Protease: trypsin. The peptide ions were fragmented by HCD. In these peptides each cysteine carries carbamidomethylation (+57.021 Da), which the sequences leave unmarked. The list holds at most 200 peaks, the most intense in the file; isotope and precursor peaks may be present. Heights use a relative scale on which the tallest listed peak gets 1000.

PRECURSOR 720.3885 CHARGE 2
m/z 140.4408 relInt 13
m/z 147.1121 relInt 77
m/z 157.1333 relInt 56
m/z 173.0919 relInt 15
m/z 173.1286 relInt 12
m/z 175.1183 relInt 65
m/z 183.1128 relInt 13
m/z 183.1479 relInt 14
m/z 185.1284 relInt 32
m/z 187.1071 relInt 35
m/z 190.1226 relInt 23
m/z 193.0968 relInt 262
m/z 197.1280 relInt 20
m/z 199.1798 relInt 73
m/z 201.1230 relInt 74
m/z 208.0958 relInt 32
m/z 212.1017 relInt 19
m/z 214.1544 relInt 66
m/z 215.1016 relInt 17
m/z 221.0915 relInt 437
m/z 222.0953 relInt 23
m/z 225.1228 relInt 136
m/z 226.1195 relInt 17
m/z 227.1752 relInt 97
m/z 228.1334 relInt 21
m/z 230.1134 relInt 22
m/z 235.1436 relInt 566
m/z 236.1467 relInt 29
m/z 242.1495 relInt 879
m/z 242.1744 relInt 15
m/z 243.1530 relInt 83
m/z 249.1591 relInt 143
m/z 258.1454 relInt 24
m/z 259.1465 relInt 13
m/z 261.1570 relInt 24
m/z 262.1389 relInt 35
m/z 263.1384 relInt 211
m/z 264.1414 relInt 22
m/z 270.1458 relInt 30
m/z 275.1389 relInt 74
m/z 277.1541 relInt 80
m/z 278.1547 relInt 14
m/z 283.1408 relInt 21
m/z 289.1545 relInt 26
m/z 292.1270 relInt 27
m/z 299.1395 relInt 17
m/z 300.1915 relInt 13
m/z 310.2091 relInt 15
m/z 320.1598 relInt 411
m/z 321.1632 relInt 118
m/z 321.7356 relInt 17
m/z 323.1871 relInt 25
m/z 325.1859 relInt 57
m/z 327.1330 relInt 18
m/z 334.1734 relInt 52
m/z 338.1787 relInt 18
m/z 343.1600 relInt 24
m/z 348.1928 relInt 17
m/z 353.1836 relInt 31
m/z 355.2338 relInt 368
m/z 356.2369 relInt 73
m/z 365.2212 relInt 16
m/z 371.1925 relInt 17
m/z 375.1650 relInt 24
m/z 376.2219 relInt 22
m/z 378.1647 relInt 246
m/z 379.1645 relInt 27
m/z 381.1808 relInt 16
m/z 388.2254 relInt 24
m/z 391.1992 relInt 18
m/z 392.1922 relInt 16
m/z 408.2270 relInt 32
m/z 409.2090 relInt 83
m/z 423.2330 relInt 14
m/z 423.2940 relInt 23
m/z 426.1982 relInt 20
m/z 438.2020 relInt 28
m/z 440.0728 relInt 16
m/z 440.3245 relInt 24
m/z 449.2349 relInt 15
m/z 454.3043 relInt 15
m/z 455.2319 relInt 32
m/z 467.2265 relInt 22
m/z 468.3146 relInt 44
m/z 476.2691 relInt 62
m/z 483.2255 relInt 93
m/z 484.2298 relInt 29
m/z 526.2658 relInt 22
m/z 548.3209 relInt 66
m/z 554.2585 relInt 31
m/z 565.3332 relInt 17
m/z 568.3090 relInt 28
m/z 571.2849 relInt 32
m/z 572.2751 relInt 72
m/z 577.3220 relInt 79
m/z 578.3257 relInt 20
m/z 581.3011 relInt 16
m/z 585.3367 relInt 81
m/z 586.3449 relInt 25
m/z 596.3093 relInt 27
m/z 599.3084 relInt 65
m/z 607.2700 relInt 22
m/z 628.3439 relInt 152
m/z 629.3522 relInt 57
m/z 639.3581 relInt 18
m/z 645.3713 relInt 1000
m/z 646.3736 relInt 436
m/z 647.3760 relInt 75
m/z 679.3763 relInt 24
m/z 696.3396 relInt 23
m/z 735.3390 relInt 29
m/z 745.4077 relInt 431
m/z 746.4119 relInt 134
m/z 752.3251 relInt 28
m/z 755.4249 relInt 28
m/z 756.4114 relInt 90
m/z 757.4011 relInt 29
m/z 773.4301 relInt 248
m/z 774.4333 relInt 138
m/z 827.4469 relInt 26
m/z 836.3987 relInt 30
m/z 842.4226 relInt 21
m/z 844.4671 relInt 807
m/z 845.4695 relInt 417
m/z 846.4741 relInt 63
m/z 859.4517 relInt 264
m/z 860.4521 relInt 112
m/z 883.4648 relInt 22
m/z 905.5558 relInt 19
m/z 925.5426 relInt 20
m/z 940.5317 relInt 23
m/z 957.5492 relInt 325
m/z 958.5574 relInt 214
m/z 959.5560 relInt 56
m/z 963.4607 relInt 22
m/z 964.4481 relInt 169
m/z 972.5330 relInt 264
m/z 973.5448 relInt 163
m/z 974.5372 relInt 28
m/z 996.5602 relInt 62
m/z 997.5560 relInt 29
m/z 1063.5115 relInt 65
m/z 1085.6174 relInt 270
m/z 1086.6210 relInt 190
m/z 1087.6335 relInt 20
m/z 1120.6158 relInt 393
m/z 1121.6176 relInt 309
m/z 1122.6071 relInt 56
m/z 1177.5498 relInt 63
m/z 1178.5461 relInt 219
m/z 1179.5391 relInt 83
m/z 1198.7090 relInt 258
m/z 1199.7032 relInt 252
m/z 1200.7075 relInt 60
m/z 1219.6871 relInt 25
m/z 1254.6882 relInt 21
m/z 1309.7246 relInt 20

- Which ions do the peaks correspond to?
  175.1183 y1, 193.0968 a2, 221.0915 b2, 222.0953 b2 M+1, 320.1598 b3, 321.1632 b3 M+1, 338.1787 y2, 348.1928 int. YIA, 376.2219 int. VYI, 455.2319 a4, 483.2255 b4, 484.2298 b4 M+1, 548.3209 y4, 568.3090 a5, 596.3093 b5, 628.3439 y5-NH3, 629.3522 y5-NH3 M+1, 645.3713 y5, 646.3736 y5 M+1, 647.3760 y5 M+2, 756.4114 y6-NH3, 773.4301 y6, 774.4333 y6 M+1, 827.4469 y7-NH3, 844.4671 y7, 845.4695 y7 M+1, 846.4741 y7 M+2, 940.5317 y8-NH3, 957.5492 y8, 958.5574 y8 M+1, 959.5560 y8 M+2, 1120.6158 y9, 1121.6176 y9 M+1, 1219.6871 y10

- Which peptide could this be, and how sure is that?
  GYVYIAQPPLYR
Match probability: 99%
Apparently also in the isolation window: LQIIINPATTVEK (2+), giving 147.1121 y1, 242.1495 b2, 355.2338 b3, 468.3146 b4, 476.2691 y4, 577.3220 y5, 745.4077 y7, 859.4517 y8, 972.5330 y9, 1085.6174 y10, 1198.7090 y11